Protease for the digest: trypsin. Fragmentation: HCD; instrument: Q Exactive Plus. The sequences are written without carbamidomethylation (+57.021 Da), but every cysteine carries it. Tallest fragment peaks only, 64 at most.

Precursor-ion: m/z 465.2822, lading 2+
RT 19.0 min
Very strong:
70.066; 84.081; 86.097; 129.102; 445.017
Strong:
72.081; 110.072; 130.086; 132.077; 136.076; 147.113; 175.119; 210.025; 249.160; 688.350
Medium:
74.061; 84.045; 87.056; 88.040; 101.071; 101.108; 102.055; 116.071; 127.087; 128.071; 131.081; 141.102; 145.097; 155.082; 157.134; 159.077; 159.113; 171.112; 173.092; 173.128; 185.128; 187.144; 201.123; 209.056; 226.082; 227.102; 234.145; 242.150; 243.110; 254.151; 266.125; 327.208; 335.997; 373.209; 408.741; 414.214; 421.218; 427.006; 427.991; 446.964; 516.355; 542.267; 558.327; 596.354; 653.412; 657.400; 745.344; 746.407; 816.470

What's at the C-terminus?
Lysine, symbol K.

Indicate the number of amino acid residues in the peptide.
The peptide is 7 residues long.

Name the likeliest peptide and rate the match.
IYHQLKK
Posterior probability: 0.99

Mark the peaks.
84.045 (imm. Q-NH3); 84.081 (imm. K-NH3); 86.097 (imm. L/I); 101.071 (imm. Q); 101.108 (imm. K); 110.072 (imm. H); 129.102 (y1-H2O); 130.086 (y1-NH3); 136.076 (imm. Y); 147.113 (y1); 249.160 (a2); 327.208 (y5++); 408.741 (y6++); 414.214 (b3); 516.355 (y4); 542.267 (b4); 653.412 (y5); 816.470 (y6)

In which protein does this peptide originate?
Valine--tRNA ligase (VARS1, P26640), residues 427 to 433.

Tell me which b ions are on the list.
b3 and b4.

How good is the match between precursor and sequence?
That is an error of +0.4 ppm, since the calculated m/z is 465.2820.

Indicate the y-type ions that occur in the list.
y1, y4, y5 and y6.